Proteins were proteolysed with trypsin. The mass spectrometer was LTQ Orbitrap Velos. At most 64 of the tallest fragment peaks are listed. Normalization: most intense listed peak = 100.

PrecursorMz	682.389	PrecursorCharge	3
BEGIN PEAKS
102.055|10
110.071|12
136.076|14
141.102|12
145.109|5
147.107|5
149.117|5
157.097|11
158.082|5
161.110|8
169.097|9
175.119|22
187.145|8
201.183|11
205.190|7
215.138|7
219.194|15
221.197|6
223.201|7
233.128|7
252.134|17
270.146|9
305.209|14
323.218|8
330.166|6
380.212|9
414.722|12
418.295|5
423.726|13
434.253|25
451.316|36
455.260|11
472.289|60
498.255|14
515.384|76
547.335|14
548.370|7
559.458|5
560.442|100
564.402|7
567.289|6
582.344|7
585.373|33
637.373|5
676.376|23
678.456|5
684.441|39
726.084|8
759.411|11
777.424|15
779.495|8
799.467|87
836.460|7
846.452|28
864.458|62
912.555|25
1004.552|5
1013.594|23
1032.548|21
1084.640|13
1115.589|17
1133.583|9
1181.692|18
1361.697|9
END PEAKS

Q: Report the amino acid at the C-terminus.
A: The residue is arginine (R).

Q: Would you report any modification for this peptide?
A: Yes, it carries an iTRAQ 8-plex tag on the N-terminus and deamidation on Q1.

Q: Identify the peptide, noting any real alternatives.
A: [+304.2054]-Q[+0.9840]LETSPATIDVLPSIR (0.99)

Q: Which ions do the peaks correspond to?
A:
- 175.119: y1
- 472.289: y4
- 585.373: y5
- 684.441: y6
- 799.467: y7
- 912.555: y8
- 1013.594: y9
- 1084.640: y10
- 1181.692: y11
- 434.253: b1
- 547.335: b2
- 676.376: b3
- 777.424: b4
- 864.458: b5
- 1032.548: b7
- 1133.583: b8
- 1361.697: b10
- 455.260: y4-NH3
- 582.344: y11-H2O 2+
- 759.411: b4-H2O
- 846.452: b5-H2O
- 1115.589: b8-H2O
- 836.460: a5
- 1004.552: a7
- 141.102: int(PA-CO)
- 169.097: int(PA)
- 187.145: int(TI-CO)
- 215.138: int(TI)
- 252.134: int(PAT-H2O)
- 270.146: int(PAT)
- 330.166: int(TID)
- 498.255: int(PATID)
- 102.055: immonium E
- 305.209: cleaved tag

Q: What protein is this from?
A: FMN hydroxy acid dehydrogenase domain-containing protein (PTTT1_LOCUS47036, A0A8J9SF58), residues 257 to 272.

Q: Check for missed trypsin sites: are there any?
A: Missed sites: 0.

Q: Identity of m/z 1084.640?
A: At m/z 1084.640: y10, corresponding to the last 10 residues (ATIDVLPSIR), charge 1+.

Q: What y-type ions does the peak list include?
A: y1, y4, y5, y6, y7, y8, y9, y10 and y11.